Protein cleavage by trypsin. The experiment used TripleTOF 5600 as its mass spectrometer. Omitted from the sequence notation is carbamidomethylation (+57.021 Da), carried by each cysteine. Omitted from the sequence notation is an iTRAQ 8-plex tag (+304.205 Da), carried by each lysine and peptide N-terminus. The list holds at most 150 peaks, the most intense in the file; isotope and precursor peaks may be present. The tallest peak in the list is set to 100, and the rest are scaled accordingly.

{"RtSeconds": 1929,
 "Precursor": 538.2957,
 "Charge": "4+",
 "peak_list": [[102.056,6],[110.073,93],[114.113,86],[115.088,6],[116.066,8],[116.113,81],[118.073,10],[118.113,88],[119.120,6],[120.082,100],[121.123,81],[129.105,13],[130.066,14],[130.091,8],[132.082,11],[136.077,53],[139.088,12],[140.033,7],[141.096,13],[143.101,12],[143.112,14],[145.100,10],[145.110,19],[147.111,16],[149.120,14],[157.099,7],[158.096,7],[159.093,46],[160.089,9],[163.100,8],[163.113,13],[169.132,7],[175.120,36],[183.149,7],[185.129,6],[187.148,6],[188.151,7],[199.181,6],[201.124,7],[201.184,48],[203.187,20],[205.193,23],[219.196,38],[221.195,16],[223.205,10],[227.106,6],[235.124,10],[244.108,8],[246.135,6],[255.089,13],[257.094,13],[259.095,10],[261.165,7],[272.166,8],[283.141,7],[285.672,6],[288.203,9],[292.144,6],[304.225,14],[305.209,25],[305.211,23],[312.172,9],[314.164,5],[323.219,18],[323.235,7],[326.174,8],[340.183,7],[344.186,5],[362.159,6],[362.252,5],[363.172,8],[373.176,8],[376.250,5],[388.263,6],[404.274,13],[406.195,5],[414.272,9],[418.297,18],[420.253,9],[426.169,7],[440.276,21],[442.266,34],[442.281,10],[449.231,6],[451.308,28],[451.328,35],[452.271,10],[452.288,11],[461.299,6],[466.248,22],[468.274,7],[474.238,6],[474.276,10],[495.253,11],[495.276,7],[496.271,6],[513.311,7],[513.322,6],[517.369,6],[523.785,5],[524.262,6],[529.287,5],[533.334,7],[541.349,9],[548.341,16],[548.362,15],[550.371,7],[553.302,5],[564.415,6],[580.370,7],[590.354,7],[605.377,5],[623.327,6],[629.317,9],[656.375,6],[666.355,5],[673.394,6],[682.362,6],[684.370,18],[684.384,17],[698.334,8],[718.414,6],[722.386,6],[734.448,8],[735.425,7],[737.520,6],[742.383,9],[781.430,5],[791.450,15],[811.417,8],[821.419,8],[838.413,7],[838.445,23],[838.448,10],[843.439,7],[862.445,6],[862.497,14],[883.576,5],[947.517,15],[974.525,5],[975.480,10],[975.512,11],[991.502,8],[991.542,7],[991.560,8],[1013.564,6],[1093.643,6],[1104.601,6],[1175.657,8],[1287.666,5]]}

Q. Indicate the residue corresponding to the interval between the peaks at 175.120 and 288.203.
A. They sit 113.083 apart, and that matches leucine or isoleucine (L/I) (residue mass 113.084).

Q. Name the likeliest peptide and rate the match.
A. {"HQNPGHALEAGWFLLR": "99%"}

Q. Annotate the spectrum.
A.
m/z 110.073: Imm-H
m/z 118.113: reporter ion
m/z 114.113: reporter ion
m/z 121.123: reporter ion
m/z 116.113: reporter ion
m/z 159.093: Imm-W
m/z 175.120: y1
m/z 442.266: b1
m/z 305.211: cleaved tag
m/z 684.370: b3
m/z 548.362: y4
m/z 791.450: y6
m/z 947.517: a6
m/z 862.497: y7
m/z 975.512: b6
m/z 838.448: b5
m/z 414.272: a1
m/z 288.203: y2
m/z 734.448: y5
m/z 1175.657: y10
m/z 821.419: b5-NH3
m/z 991.542: y8
m/z 119.120: reporter ion
m/z 496.271: y8^2+
m/z 285.672: b2^2+
m/z 656.375: a3
m/z 102.056: Imm-E
m/z 1104.601: y9
m/z 523.785: b7^2+
m/z 781.430: b4
m/z 666.355: b3-H2O
m/z 553.302: b2-NH3
m/z 974.525: y8-NH3

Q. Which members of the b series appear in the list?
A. b1, b2, b3, b4, b5, b6 and b7.